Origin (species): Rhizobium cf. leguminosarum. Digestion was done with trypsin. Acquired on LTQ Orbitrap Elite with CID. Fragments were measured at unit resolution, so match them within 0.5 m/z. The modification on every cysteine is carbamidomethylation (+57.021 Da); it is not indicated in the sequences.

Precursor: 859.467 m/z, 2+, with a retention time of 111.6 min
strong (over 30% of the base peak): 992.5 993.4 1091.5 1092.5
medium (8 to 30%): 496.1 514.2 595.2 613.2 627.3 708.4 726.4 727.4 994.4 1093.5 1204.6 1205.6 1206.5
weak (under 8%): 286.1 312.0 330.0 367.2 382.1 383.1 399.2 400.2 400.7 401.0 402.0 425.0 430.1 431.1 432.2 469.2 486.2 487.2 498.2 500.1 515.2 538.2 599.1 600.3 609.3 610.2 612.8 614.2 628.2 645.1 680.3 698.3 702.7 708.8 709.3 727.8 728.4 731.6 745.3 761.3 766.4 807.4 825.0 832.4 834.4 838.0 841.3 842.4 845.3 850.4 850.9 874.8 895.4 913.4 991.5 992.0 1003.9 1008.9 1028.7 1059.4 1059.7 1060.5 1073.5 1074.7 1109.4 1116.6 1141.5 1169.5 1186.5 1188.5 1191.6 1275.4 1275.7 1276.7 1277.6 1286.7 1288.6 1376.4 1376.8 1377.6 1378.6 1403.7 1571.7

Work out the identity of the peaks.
{"486.2": "a5", "496.1": "b5-H2O", "514.2": "b5", "515.2": "b5 M+1", "538.2": "y4", "609.3": "b6-H2O", "610.2": "b6-H2O M+1", "627.3": "b6", "708.4": "b7-H2O", "726.4": "b7", "727.4": "b7 M+1", "745.3": "y13++", "766.4": "y6", "992.5": "y8", "993.4": "y8 M+1", "1091.5": "y9", "1092.5": "y9 M+1", "1186.5": "y10-H2O", "1204.6": "y10", "1205.6": "y10 M+1", "1376.8": "y12", "1571.7": "b14"}

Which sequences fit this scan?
{"IDLTAIVPELDIYDK": "99%"}

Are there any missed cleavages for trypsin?
No site was missed.

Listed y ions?
y4, y6, y8, y9, y10, y12 and y13.

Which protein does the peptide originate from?
Glucose-1-phosphate adenylyltransferase (glgC, B5ZQ46, Rhizobium leguminosarum), residues 281 to 295; it is shared, with other genes numbering 1.